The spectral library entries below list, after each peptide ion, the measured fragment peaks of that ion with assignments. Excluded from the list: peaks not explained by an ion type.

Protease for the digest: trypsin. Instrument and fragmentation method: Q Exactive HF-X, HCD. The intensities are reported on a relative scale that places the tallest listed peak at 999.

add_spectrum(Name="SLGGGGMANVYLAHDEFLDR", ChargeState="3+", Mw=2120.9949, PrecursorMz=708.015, mz_array=[136.077,173.131,175.121,201.126,258.148,550.307,639.817,679.348,689.350,746.373,777.870,781.893,794.377,847.408,875.925,904.434,952.947,961.460,1002.475,1115.562,1278.626,1377.701,1491.744], intensity_array=[36,999,88,251,36,22,41,47,28,62,73,83,50,20,26,28,36,191,128,83,139,35,27], ann=["immonium Y","a2","y1","b2","b3","y4","y10++","y5","y11++","y12++","b16-H2O++","y13++","y6","y14++","y15++","y16++","y18-NH3++","y18++","y8","y9","y10","y11","y12"])
Confidence in the match: secure, 99%

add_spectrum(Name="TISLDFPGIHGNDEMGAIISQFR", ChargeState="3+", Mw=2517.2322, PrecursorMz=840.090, mz_array=[101.073,120.082,173.131,175.121,187.146,201.126,215.142,229.121,284.164,302.175,316.154,537.284,650.369,763.454,787.883,831.437,891.519,921.464,994.999,1022.553,1052.513,1063.578,1109.063,1143.561,1151.606,1152.580,1437.705,1574.754], intensity_array=[59,42,44,40,999,127,283,67,79,85,88,109,119,55,94,75,72,270,152,35,94,96,44,28,28,300,88,52], ann=["immonium Q","immonium F","int(IS-CO)","y1","a2","int(IS)","b2","int(LD)","b3-H2O","b3","int(SLD)","y4","y5","y6","y14++","b8","y8","y17++","y18++","y9","y19++","b10-H2O","y20++","y21-H2O++","y10","y21++","y13","y14"])
Confidence in the match: probable, 90%